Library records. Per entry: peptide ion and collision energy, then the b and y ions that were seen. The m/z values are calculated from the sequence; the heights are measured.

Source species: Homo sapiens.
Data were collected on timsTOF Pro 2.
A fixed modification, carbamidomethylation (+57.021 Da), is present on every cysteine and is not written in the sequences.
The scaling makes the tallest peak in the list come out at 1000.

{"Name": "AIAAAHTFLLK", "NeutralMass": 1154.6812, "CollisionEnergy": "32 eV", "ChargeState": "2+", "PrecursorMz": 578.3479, "moz": [636.346, 535.299, 520.349, 971.567, 1009.583, 829.493, 783.415, 896.499, 758.456, 900.530, 621.397, 1084.651], "h": [1000, 920, 913, 881, 793, 683, 611, 381, 341, 222, 214, 143], "ion": ["b7", "b6", "y4", "y9", "b10", "y7", "b8", "b9", "y6", "y8", "y5", "y10"]}

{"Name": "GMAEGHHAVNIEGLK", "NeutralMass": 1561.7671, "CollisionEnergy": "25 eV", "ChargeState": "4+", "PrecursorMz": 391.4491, "moz": [673.388, 720.288, 446.261, 652.341, 980.552, 890.394, 422.250], "h": [1000, 949, 908, 837, 531, 510, 92], "ion": ["y6", "b7", "y4", "y12^2+", "y9", "b9", "y8^2+"]}

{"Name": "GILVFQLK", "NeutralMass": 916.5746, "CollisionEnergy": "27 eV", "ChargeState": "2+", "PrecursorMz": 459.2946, "moz": [535.324, 747.476, 634.392, 260.197, 388.255], "h": [1000, 671, 593, 557, 497], "ion": ["y4", "y6", "y5", "y2", "y3"]}

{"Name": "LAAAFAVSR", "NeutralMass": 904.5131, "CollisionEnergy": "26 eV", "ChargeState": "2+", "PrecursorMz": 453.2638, "moz": [721.399, 262.151, 579.325, 792.436, 361.219, 650.362, 432.257, 256.166, 327.203], "h": [1000, 570, 556, 525, 433, 321, 317, 222, 167], "ion": ["y7", "y2", "y5", "y8", "y3", "y6", "y4", "b3", "b4"]}

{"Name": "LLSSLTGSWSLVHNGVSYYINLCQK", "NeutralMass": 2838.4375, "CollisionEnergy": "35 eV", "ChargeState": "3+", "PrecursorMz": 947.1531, "moz": [869.960, 1263.626, 691.377, 514.324, 1163.568, 1307.142, 227.175, 1203.129, 1220.110, 435.202, 1113.044, 615.371, 938.476, 1033.023, 401.239], "h": [1000, 983, 966, 916, 731, 731, 672, 639, 597, 580, 580, 445, 445, 428, 277], "ion": ["b17^2+", "y22^2+", "b13^2+", "b5", "y20^2+", "y23^2+", "b2", "b22^2+", "y21^2+", "y3", "y19^2+", "b6", "y7", "b19^2+", "b4"]}